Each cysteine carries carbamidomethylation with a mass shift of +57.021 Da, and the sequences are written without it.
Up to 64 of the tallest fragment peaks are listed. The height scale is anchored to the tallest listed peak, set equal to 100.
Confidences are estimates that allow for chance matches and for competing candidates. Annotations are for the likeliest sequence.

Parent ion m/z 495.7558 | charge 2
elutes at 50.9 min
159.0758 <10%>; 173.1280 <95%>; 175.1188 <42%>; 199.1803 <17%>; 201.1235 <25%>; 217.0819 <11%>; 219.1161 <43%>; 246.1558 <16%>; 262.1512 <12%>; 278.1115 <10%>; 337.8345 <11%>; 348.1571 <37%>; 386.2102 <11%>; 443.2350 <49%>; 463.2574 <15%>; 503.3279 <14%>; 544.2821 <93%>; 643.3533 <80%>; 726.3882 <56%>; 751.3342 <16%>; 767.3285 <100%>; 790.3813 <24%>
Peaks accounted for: 173.13 is a2, 544.28 is y5, 643.35 is y6, 726.39 is y7-CH4SO, 443.24 is y4, 175.12 is y1, 348.16 is b3, 201.12 is b2, 790.38 is y7, 386.21 is y3, 159.08 is int(TG)
Ranking: {"SLM(ox)VTGPNR": "confident, 99%"}
Formula: C40H71N13O14S | Monoisotopic mass: 989.4964 Da | Bond coverage: 6 of 8 | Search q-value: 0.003 | Observed mass: 989.497 Da | Termini: one end was not made by the enzyme | Order not fixed by the main ion series: S1-L2, P7-N8

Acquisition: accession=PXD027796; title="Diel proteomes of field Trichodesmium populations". Protease used: trypsin. Note that the instrument was Q Exactive HF.